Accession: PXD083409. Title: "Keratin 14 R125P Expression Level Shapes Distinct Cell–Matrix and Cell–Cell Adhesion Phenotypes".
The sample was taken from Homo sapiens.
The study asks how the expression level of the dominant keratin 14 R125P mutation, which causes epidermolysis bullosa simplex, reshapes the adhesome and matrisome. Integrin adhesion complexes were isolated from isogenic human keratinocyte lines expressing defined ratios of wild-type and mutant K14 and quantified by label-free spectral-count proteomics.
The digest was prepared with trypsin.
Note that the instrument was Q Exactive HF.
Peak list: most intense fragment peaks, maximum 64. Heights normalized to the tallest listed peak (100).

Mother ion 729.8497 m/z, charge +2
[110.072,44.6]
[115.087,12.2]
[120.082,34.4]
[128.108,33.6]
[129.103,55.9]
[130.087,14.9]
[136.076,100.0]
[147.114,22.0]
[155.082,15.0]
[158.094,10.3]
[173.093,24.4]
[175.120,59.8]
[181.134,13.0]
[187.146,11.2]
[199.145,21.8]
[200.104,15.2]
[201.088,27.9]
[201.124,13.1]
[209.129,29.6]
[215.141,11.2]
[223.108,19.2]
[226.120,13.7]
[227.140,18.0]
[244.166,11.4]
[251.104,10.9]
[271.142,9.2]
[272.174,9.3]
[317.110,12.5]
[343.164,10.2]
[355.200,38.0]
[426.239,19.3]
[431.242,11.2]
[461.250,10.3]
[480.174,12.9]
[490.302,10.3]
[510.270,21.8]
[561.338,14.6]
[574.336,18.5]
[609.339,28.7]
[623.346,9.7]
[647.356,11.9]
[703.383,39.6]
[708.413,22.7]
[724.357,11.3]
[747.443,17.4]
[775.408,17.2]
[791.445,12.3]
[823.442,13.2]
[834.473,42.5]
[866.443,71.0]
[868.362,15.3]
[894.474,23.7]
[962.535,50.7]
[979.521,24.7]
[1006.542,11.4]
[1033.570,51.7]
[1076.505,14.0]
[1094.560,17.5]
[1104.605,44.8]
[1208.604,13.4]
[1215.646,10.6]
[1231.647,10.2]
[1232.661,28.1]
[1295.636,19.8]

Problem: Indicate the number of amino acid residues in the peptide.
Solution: The peptide has 12 residues.

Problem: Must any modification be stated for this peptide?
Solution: No modification to report.

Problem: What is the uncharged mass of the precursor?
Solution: Result 1457.685 Da; calc: (m/z − 1.00728) × 2.

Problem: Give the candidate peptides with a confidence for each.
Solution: YSNDLYELQASR (firm)

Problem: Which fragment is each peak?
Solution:
  136.076 imm(Y)
  866.443 y7
  175.120 y1
  703.383 y6
  979.521 y8
  1295.636 y11
  223.108 a2
  574.336 y5
  1094.560 y9
  1208.604 y10
  480.174 b4
  317.110 int(SND)
  251.104 b2
  461.250 y4
  158.094 y1-NH3
  343.164 int(NDL)

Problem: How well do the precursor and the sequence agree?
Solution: The calculated m/z comes out at 729.8466, for an error of +4.2 ppm.

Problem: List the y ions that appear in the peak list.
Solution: y1, y4, y5, y6, y7, y8, y9, y10 and y11.

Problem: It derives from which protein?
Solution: Host cell factor 1 (HCFC1, P51610), residues 106 to 117.

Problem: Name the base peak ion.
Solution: m/z 136.076 is identified as imm(Y), representing the immonium ion of tyrosine.